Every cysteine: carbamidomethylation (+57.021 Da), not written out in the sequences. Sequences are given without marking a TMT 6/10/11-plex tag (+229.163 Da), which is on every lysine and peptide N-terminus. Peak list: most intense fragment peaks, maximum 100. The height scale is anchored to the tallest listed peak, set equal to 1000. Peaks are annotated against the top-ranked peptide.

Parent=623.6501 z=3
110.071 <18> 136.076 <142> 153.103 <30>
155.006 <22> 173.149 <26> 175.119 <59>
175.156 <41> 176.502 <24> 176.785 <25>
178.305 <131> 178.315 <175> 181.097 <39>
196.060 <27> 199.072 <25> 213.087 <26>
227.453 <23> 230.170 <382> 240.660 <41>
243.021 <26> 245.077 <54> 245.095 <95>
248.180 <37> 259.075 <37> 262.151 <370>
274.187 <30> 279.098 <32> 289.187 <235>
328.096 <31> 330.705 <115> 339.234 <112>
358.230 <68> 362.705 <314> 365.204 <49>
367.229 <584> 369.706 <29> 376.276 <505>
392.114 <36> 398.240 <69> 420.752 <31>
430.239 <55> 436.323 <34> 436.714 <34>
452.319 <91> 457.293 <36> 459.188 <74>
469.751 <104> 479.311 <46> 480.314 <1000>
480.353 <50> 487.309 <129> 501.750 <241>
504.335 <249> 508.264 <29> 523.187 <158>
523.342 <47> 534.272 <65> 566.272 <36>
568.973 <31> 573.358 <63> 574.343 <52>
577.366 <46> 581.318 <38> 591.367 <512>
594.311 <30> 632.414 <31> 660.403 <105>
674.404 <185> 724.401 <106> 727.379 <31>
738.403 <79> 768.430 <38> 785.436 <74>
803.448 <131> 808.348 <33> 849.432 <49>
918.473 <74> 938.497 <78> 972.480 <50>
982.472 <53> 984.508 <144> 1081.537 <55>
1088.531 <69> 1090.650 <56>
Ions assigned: {"376.276": "y(1) +K", "504.335": "y(2) +Q", "591.367": "y(3) +S", "738.403": "y(4) +M(+15.99)", "369.706": "y(4)++", "982.472": "y(6) +DE", "367.229": "b(1) +H", "480.314": "b(2) +L", "240.660": "b(2)++", "577.366": "b(3) +P", "289.187": "b(3)++", "724.401": "b(4) +M(+15.99)", "362.705": "b(4)++", "501.750": "b(6)++ +YD", "566.272": "b(7)++ +E", "487.309": "y(2)-NH3", "573.358": "y(3)-H2O", "574.343": "y(3)-NH3", "674.404": "y(4)-CH4SO", "803.448": "y(5)-CH4SO", "849.432": "y(5)-H2O", "918.473": "y(6)-CH4SO", "1081.537": "y(7)-CH4SO", "660.403": "b(4)-CH4SO", "938.497": "b(6)-CH4SO", "339.234": "a(1)", "452.319": "a(2)", "245.077": "int(DE)", "245.095": "int(PM(+15.99))", "279.098": "int(YD)", "392.114": "int(DEM(+15.99))", "523.187": "int(PM(+15.99)YD)", "110.071": "imm H", "136.076": "imm Y", "230.170": "whole tag"}
Rank 1: HLPM(+15.99)YDEM(+15.99)SQK
How sure: secure, 99%
Modifications: oxidation on M4 and oxidation on M8
Formula: C75[13C]8H131N17[15N]2O25S2
Monoisotopic mass: 1867.9214 Da
Precursor mass error: +3.8 ppm
Matched intensity: 69%
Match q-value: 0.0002
Order taken from the database: none

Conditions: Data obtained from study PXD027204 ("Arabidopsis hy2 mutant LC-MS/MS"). The sample comes from Arabidopsis thaliana. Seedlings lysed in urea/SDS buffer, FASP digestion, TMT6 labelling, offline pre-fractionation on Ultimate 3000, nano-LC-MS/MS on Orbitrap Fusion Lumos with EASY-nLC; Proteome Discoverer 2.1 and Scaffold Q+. Sample conditions: strain: Col-4; material: seedlings; genotype: wild type; medium: half-strength Murashige and Skoog, 1% sucrose, agar; fraction: 5. Digestion: trypsin. Fragmentation: HCD; instrument: Orbitrap Fusion Lumos.